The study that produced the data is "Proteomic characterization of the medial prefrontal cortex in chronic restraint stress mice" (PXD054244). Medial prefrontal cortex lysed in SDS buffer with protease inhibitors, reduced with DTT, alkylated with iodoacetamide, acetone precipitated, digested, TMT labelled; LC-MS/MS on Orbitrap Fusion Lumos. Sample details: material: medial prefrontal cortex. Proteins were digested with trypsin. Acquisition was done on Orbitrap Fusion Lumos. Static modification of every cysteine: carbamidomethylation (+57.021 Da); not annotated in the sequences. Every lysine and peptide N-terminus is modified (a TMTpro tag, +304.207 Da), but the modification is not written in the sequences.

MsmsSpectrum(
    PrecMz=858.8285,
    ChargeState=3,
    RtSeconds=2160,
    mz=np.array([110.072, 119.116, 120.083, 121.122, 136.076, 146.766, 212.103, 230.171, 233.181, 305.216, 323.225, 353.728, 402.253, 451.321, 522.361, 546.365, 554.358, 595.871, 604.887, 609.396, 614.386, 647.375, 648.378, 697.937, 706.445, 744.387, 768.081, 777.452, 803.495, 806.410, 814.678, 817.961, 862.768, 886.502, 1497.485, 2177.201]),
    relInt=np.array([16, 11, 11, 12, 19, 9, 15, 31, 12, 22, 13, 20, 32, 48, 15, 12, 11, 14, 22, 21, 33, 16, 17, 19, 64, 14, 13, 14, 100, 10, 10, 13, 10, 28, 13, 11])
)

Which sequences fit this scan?
LKGEATVSFDDPPSAK
Assignment confidence: 99%

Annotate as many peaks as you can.
y(5) (803.495), y(4) (706.445), y(1) (451.321), y(5)²⁺ (402.253), b(11)²⁺ (886.502), b(6)²⁺ (604.887), cleaved tag (305.216), y(3) (609.396), y(4)²⁺ (353.728), b(8)²⁺ (697.937), y(2) (522.361), b(6)-H2O²⁺ (595.871), b(5)²⁺ (554.358), F immonium (120.083)

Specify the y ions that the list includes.
y1, y2, y3, y4 and y5.

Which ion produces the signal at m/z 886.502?
It is b(11)²⁺ at m/z 886.502: the first 11 residues (LKGEATVSFDD), charge 2+.

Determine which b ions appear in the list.
b5, b6, b8 and b11.